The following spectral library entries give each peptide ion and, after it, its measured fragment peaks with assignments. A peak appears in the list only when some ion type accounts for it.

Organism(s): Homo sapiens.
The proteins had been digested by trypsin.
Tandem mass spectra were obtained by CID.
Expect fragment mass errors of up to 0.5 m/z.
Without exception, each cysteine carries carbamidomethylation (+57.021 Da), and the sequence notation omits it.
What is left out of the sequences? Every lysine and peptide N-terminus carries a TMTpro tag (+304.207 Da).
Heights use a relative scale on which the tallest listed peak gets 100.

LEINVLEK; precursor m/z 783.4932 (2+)
451.44, 91 "y1"
547.47, 61 "b2"
580.61, 41 "y2"
693.60, 100 "y3"
694.60, 38 "y3 isotope"
774.80, 74 "prec-H2O(2+)"
873.69, 49 "b5"
986.81, 52 "b6"
1019.81, 41 "y6"
1115.96, 57 "b7"
1148.87, 50 "y7"
How sure: very high, 99%

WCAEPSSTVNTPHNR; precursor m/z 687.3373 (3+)
523.40, 39 "y4"
524.34, 15 "y4 isotope"
605.63, 100 "y11(2+)"
660.99, 13 "y12-H2O(2+)"
722.54, 15 "b3"
738.51, 44 "y6"
739.46, 19 "y6 isotope"
769.80, 23 "b11(2+)"
837.59, 11 "y7"
851.57, 93 "b4"
852.55, 54 "b4 isotope"
943.88, 11 "b14(2+)"
1209.84, 14 "y11"
1210.86, 12 "y11 isotope"
How sure: very high, 99%